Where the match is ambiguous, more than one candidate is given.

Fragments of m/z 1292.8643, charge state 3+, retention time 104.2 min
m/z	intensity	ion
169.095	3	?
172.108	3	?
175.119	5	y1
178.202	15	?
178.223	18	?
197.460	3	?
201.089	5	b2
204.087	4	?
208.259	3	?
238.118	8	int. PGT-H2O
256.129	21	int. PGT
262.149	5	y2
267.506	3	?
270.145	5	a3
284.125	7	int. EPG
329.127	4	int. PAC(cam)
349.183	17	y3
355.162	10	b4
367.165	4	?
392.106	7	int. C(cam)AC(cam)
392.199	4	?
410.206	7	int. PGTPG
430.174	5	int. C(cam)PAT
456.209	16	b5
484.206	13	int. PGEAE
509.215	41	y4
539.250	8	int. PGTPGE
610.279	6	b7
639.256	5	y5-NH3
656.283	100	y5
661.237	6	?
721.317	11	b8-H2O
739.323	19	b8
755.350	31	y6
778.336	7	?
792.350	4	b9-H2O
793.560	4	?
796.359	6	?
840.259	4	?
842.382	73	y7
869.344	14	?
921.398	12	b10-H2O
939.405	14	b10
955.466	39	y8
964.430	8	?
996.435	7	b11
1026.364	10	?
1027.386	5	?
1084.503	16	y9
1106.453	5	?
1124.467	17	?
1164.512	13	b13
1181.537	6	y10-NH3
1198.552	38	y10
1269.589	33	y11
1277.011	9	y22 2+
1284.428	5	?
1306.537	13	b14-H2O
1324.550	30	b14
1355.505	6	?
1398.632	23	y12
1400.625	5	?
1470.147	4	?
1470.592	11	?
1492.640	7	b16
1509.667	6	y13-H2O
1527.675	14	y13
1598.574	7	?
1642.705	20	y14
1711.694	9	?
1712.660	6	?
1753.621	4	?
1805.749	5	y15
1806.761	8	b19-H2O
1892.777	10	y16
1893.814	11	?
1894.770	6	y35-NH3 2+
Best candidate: AEPGTPGEAEGPAC(cam)PATC(cam)AC(cam)SYDEEANELSVFC(cam)SSR
Estimated confidence: confident
Calculated mass: 3875.5655 Da
Explained intensity: 78%
Backbone bonds with an ion: 26 of 35
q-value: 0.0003
Neutral mass: 3875.571 Da
Cleavage: one end was not made by the enzyme

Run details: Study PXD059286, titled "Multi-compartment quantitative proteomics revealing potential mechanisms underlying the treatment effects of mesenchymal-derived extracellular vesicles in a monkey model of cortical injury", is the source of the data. This sample is of Macaca mulatta origin. Recorded for this sample: material: depleted plasma; health: cortical injury of primary motor cortex; time: 14 days after injury (before second infusion). Proteolysis: trypsin. Measured on Orbitrap Fusion Lumos (HCD).